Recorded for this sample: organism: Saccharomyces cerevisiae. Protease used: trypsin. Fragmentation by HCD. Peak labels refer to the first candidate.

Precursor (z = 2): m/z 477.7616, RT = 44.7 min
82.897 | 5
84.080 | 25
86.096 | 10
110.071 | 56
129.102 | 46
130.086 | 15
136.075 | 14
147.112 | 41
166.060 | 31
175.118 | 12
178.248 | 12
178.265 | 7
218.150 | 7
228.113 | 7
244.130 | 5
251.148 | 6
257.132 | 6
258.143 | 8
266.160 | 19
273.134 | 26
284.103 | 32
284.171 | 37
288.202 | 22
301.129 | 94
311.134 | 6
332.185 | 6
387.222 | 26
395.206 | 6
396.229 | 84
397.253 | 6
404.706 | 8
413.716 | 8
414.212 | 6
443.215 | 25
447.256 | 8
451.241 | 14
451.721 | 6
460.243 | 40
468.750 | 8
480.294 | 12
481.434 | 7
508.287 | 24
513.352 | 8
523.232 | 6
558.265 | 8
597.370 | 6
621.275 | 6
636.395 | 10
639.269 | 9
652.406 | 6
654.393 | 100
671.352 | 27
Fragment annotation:
mz,ion
84.080,immonium K-NH3
86.096,immonium L/I
110.071,immonium H
129.102,y1-H2O
130.086,y1-NH3
136.075,immonium Y
147.112,y1
251.148,int(LH)
258.143,int(GSI)
266.160,y2-H2O
273.134,a2
284.171,y2
301.129,b2
387.222,y7-H2O++
395.206,int(HGSI)
396.229,y7++
397.253,y3
404.706,b7++
558.265,b5
597.370,y5
654.393,y6
671.352,b6
Leading candidate: YHGSILHK
Est. probability: 99%
Lower-ranked matches: none close
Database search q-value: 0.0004
Observed mass: 953.509 Da
Order not shown by the fragments: S4-I5